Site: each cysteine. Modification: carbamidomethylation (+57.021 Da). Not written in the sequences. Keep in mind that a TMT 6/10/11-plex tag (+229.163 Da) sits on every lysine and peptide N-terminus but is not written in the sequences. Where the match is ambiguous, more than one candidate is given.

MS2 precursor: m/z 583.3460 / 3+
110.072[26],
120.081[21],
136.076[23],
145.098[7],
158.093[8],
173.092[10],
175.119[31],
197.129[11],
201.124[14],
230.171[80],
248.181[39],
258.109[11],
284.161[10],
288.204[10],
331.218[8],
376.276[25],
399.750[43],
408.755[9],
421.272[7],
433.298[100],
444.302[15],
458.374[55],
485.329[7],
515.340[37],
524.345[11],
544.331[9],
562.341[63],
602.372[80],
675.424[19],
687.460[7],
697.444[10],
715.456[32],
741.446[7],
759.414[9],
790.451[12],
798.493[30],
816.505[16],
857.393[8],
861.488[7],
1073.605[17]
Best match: TLASLTAADLEGK
ID confidence: 99%
Could also be: none
Modifications: only the fixed ones | Formula: C71[13C]8H136N16[15N]2O25 | Theoretical neutral mass: 1747.0133 Da | Matched intensity: 65% | Bonds covered: 12 of 12 | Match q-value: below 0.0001 | Precursor neutral mass: 1747.016 Da
Interpreted peaks: 433.30: y2 | 602.37: b4 | 230.17: cleaved tag | 562.34: y3 | 515.34: b3 | 715.46: b5 | 798.49: b6-H2O | 376.28: y1 | 675.42: y4 | 1073.61: b9 | 816.51: b6 | 444.30: b2 | 201.12: int SL | 790.45: y5 | 258.11: int AAD | 173.09: int TA | 697.44: b5-H2O | 544.33: y3-H2O | 331.22: b1 | 861.49: y6 | 145.10: int TA-CO | 687.46: a5

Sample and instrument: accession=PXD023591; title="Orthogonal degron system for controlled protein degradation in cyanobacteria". The material is from Synechococcus elongatus PCC 7942 = FACHB-805. Experimental condition: strain: PCC 7942; method: TMT labelling, nanoLC-MS/MS Q Exactive HF-X, HCD DDA; mixed conditions: uninduced, 2 h induced, 4 h induced degron system (3 replicates each). The protein sample was treated with trypsin for digestion.